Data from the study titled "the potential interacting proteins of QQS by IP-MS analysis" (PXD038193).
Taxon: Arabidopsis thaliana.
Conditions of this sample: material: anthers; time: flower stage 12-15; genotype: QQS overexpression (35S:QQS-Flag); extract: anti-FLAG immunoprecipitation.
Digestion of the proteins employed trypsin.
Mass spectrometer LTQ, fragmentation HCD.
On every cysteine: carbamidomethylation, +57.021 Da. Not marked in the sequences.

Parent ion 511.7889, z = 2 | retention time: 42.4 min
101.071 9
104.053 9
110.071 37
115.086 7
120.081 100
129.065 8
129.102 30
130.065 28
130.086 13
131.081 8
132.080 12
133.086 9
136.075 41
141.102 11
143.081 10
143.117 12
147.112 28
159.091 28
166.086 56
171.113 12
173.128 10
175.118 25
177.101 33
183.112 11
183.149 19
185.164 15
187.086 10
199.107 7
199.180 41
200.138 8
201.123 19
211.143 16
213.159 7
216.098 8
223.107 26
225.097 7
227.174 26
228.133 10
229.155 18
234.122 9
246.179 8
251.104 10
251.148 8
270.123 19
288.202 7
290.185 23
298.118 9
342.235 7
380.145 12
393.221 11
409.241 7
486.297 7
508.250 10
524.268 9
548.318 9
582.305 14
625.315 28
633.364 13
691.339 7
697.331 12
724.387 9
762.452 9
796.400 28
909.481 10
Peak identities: {"y1 +R": 175.12, "y2 +L": 288.20, "y4 +YM": 582.31, "y5 +D": 697.33, "y6 +V": 796.40, "y7 +L": 909.48, "b2 +IL": 227.17, "a2": 199.18, "Imm-M": 104.05, "Imm-Y": 136.08}
Top hit: ILVDYMLR (very strong, 99%)
PTMs: none; Molecular formula: C47H79N11O12S; Monoisotopic mass: 1021.5630 Da; Error: +0.2 ppm; Intensity explained: 20%; Bonds covered: 6 of 7; Measured neutral mass: 1021.563 Da